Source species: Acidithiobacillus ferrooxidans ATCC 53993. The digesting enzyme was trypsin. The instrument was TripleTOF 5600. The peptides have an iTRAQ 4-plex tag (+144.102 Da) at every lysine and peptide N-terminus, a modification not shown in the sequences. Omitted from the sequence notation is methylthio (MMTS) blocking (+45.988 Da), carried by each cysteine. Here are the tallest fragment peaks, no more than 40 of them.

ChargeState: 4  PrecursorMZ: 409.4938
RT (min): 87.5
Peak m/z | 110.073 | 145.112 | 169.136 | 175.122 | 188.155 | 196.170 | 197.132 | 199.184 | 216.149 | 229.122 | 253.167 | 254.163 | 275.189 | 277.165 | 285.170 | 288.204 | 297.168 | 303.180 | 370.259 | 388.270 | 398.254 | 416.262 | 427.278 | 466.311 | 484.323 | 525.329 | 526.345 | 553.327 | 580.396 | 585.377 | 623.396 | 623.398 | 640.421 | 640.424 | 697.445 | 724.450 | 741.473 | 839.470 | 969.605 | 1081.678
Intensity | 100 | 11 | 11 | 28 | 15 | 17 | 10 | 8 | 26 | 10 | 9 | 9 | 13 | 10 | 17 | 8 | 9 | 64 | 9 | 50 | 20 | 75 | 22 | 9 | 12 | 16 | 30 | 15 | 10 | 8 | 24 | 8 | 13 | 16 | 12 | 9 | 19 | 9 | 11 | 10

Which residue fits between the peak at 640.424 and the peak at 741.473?
The residue mass of threonine (T) is 101.048, which matches the gap of 101.049.

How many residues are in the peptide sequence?
It has 13 residues.

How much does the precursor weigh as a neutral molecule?
1633.946 Da, found by subtracting 1.00728 from the m/z and multiplying the difference by 4.

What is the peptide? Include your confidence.
* ASLHLLDTPVIRR 99%

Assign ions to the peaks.
110.073 = imm(H) | 145.112 = intact tag | 175.122 = y1 | 188.155 = a1 | 216.149 = b1 | 277.165 = b4^2+ | 285.170 = b2-H2O | 303.180 = b2 | 388.270 = a3 | 398.254 = b3-H2O | 416.262 = b3 | 427.278 = y3-NH3 | 525.329 = a4 | 526.345 = y4-NH3 | 553.327 = b4 | 623.398 = y5-NH3 | 640.424 = y5 | 724.450 = y6-NH3 | 741.473 = y6 | 839.470 = y7-NH3

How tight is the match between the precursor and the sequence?
The expected m/z is 409.5010, making the error -17.6 ppm.

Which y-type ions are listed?
y1, y5 and y6.

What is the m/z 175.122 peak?
The ion observed at m/z 175.122 is y1. It represents the last residue (R), charge 1+.